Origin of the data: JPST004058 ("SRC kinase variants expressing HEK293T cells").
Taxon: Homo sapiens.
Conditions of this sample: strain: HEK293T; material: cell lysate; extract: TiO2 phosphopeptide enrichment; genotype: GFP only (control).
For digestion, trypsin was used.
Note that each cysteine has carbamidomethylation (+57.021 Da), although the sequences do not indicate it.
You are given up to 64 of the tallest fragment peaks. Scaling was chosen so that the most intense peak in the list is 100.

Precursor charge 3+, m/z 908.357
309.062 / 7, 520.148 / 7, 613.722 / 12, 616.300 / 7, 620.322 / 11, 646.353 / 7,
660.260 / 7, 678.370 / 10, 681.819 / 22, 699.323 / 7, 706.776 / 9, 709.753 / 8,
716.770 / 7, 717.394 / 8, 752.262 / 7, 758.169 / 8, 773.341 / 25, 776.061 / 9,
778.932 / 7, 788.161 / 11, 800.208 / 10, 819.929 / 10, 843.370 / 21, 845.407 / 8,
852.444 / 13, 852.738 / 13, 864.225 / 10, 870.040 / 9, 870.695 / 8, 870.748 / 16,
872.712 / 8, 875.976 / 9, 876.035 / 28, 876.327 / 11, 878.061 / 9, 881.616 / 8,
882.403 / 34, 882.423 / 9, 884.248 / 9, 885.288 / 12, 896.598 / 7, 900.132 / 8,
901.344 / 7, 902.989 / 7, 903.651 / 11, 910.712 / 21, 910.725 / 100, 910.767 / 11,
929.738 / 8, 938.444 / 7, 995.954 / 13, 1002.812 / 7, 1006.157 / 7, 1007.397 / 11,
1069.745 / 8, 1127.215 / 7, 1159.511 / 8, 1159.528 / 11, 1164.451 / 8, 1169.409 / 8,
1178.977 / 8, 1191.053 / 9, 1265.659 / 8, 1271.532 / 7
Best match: S(+79.97)AS(+79.97)PDDDLGSSNWEAADLGNEERK (confidence 0.60)
Neutral mass: 2722.049 Da
Annotated peaks:
309.062 / 7 "?", 520.148 / 7 "b5-H3PO4", 613.722 / 12 "?", 616.300 / 7 "y11^2", 620.322 / 11 "?", 646.353 / 7 "?",
660.260 / 7 "?", 678.370 / 10 "?", 681.819 / 22 "?", 699.323 / 7 "?", 706.776 / 9 "?", 709.753 / 8 "?",
716.770 / 7 "?", 717.394 / 8 "?", 752.262 / 7 "?", 758.169 / 8 "?", 773.341 / 25 "y21^3", 776.061 / 9 "?",
778.932 / 7 "?", 788.161 / 11 "?", 800.208 / 10 "?", 819.929 / 10 "?", 843.370 / 21 "?", 845.407 / 8 "?",
852.444 / 13 "?", 852.738 / 13 "?", 864.225 / 10 "?", 870.040 / 9 "?", 870.695 / 8 "?", 870.748 / 16 "?",
872.712 / 8 "?", 875.976 / 9 "?", 876.035 / 28 "?", 876.327 / 11 "?", 878.061 / 9 "?", 881.616 / 8 "?",
882.403 / 34 "?", 882.423 / 9 "?", 884.248 / 9 "?", 885.288 / 12 "?", 896.598 / 7 "?", 900.132 / 8 "?",
901.344 / 7 "?", 902.989 / 7 "?", 903.651 / 11 "?", 910.712 / 21 "?", 910.725 / 100 "?", 910.767 / 11 "?",
929.738 / 8 "?", 938.444 / 7 "y17^2", 995.954 / 13 "y18^2", 1002.812 / 7 "?", 1006.157 / 7 "?", 1007.397 / 11 "?",
1069.745 / 8 "?", 1127.215 / 7 "?", 1159.511 / 8 "y21^2", 1159.528 / 11 "?", 1164.451 / 8 "?", 1169.409 / 8 "?",
1178.977 / 8 "?", 1191.053 / 9 "?", 1265.659 / 8 "?", 1271.532 / 7 "?"